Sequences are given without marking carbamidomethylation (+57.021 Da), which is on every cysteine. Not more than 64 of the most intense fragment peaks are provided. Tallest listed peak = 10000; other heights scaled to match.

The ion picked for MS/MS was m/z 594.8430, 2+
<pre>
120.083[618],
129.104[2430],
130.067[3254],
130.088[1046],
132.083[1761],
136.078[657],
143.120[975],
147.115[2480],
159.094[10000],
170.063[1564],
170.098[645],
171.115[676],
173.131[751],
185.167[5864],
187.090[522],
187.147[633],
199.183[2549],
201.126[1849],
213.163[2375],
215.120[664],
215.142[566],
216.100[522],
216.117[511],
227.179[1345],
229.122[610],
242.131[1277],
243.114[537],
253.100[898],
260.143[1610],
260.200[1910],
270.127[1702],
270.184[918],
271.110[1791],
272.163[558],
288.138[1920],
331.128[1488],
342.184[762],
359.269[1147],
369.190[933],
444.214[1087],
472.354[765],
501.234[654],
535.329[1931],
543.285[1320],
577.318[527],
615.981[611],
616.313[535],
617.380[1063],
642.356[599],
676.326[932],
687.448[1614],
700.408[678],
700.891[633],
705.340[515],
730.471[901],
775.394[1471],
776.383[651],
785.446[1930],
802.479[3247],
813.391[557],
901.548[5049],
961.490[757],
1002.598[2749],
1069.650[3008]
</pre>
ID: WTVDSQLVIK (confidence 99%)
PTMs: none
Elemental formula: C55H89N13O16
Calculated monoisotopic mass: 1187.6550 Da
Error: +13.8 ppm
Explained intensity: 56%
Backbone bonds with an ion: 8 of 9
Organism: Carnobacterium maltaromaticum
Neutral mass: 1187.671 Da
Assigned peaks:
<pre>
120.083[618] <unassigned>,
129.104[2430] <y1-H2O>,
130.067[3254] <unassigned>,
130.088[1046] <y1-NH3>,
132.083[1761] <unassigned>,
136.078[657] <unassigned>,
143.120[975] <unassigned>,
147.115[2480] <y1>,
159.094[10000] <imm W>,
170.063[1564] <unassigned>,
170.098[645] <unassigned>,
171.115[676] <unassigned>,
173.131[751] <internal-TV-CO>,
185.167[5864] <internal-LV-CO>,
187.090[522] <unassigned>,
187.147[633] <unassigned>,
199.183[2549] <unassigned>,
201.126[1849] <internal-TV>,
213.163[2375] <internal-LV>,
215.120[664] <unassigned>,
215.142[566] <unassigned>,
216.100[522] <internal-SQ>,
216.117[511] <unassigned>,
227.179[1345] <unassigned>,
229.122[610] <unassigned>,
242.131[1277] <unassigned>,
243.114[537] <unassigned>,
253.100[898] <unassigned>,
260.143[1610] <a2>,
260.200[1910] <y2>,
270.127[1702] <b2-H2O>,
270.184[918] <unassigned>,
271.110[1791] <unassigned>,
272.163[558] <unassigned>,
288.138[1920] <b2>,
331.128[1488] <internal-DSQ>,
342.184[762] <unassigned>,
359.269[1147] <y3>,
369.190[933] <unassigned>,
444.214[1087] <internal-DSQL>,
472.354[765] <y4>,
501.234[654] <unassigned>,
535.329[1931] <unassigned>,
543.285[1320] <unassigned>,
577.318[527] <unassigned>,
615.981[611] <unassigned>,
616.313[535] <unassigned>,
617.380[1063] <unassigned>,
642.356[599] <unassigned>,
676.326[932] <unassigned>,
687.448[1614] <y6>,
700.408[678] <unassigned>,
700.891[633] <unassigned>,
705.340[515] <unassigned>,
730.471[901] <unassigned>,
775.394[1471] <unassigned>,
776.383[651] <unassigned>,
785.446[1930] <y7-NH3>,
802.479[3247] <y7>,
813.391[557] <b7-NH3>,
901.548[5049] <y8>,
961.490[757] <unassigned>,
1002.598[2749] <y9>,
1069.650[3008] <unassigned>
</pre>

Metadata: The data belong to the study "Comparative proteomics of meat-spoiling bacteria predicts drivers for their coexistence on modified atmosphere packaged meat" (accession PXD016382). Experimental condition: material: bacterial cells; medium: meat simulation medium; time: exponential growth phase. The digest was prepared with trypsin. MS/MS on Q Exactive HF-X, fragmentation by HCD.